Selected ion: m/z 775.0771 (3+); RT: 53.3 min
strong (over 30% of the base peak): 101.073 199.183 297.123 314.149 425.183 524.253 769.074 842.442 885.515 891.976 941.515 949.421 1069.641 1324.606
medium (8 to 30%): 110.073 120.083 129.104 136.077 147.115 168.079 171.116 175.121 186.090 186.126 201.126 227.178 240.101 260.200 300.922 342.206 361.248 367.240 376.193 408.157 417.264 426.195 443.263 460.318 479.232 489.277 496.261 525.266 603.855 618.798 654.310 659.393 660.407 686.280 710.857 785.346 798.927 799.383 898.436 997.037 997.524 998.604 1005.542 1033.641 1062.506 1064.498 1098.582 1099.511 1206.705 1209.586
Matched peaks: a_1 (101.073) | H immonium (110.073) | y_1-H2O (129.104) | y_1 (147.115) | b_2-H2O (168.079) | b_2 (186.090) | int VT (201.126) | y_2 (260.200) | b_3-NH3 (297.123) | b_3 (314.149) | y_3 (361.248) | b_4-NH3 (425.183) | y_8²⁺ (443.263) | y_4 (460.318) | b_5-NH3 (524.253) | y_11²⁺ (603.855) | b_11-H2O²⁺ (618.798) | b_12-H2O²⁺ (654.310) | y_6 (660.407) | b_13-H2O²⁺ (710.857) | p-H2O³⁺ (769.074) | y_14²⁺ (798.927) | y_15²⁺ (842.442) | y_8 (885.515) | y_16²⁺ (891.976) | y_17²⁺ (941.515) | y_18-NH3²⁺ (997.037) | y_9 (998.604) | y_18²⁺ (1005.542) | y_10 (1069.641) | b_10-H2O (1099.511) | y_11 (1206.705)
Sequence: QGQQVVSMMQHALPQAEVTLK, near certain
Theoretical neutral mass: 2322.1824 Da; Intensity explained: 63%; Cleavages seen: 15 of 20; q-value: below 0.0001; Measured neutral mass: 2322.209 Da; Stretches of unproven order: Q1-G2, M8-Q10, P14-Q15, A16-E17

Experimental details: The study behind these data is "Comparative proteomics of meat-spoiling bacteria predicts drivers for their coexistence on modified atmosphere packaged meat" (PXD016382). The sample: material: bacterial cells; medium: meat simulation medium; time: exponential growth phase. The proteins had been digested by trypsin. The peptide ions were fragmented by HCD; the mass spectrometer was Q Exactive HF-X.